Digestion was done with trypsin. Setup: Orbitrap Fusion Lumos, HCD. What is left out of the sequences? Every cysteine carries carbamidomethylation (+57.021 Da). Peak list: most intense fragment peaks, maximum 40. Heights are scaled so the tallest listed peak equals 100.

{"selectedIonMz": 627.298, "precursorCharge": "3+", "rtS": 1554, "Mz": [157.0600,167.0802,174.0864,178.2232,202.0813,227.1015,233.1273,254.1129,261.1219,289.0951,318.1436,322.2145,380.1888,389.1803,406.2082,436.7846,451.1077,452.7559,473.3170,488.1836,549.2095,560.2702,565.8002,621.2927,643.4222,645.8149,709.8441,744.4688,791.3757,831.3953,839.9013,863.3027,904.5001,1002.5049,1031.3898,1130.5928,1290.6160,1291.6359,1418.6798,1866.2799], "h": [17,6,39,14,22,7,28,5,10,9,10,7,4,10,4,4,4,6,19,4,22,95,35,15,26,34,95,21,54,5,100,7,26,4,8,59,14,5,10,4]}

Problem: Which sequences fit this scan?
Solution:
1. NSPYGACPECTGLGIRK [99%]

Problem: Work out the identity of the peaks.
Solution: a2 (174.0864), b2 (202.0813), internal-PE (227.1015), internal-PY-CO (233.1273), internal-PY (261.1219), internal-GAC (289.0951), internal-PYG (318.1436), y6²⁺ (322.2145), internal-PYGA (389.1803), y8²⁺ (452.7559), y4 (473.3170), internal-PYGAC (549.2095), y15³⁺ (560.2702), y10²⁺ (565.8002), precursor-H2O³⁺ (621.2927), y6 (643.4222), y11²⁺ (645.8149), y13²⁺ (709.8441), y7 (744.4688), y14²⁺ (791.3757), y15-NH3²⁺ (831.3953), y15²⁺ (839.9013), y8 (904.5001), y10 (1130.5928), y11 (1290.6160), y13 (1418.6798)